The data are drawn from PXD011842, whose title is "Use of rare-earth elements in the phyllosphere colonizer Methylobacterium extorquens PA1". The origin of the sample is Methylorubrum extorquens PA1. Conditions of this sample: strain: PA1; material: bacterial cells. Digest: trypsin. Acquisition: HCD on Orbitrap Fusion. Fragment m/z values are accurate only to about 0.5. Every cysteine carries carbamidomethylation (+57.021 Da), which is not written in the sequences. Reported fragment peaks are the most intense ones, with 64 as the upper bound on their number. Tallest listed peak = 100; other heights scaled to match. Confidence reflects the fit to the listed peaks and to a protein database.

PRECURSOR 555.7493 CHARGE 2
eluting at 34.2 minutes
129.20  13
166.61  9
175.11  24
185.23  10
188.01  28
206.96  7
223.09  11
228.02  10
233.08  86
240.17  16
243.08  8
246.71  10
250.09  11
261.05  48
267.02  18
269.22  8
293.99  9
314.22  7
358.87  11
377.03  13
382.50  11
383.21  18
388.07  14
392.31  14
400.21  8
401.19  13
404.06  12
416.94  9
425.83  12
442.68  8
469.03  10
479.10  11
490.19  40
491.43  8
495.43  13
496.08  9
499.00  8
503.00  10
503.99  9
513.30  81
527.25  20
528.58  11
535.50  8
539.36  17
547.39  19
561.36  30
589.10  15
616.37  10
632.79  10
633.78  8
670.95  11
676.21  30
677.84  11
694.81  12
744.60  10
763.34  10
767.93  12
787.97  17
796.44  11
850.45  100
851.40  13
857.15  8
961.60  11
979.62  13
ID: MESSDALMAR - 99%
Modified residues: none | Elemental formula: C43H75N13O17S2 | Mass error: -0.4 ppm | Intensity explained: 39% | Cleavages seen: 8 of 9 | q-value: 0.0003 | Neutral mass: 1109.484 Da
Peaks accounted for:
  175.11 y1
  233.08 a2
  243.08 b2-18
  261.05 b2
  377.03 y3
  425.83 y8^2
  490.19 y4
  561.36 y5
  676.21 y6
  763.34 y7
  850.45 y8
  851.40 y8+i
  979.62 y9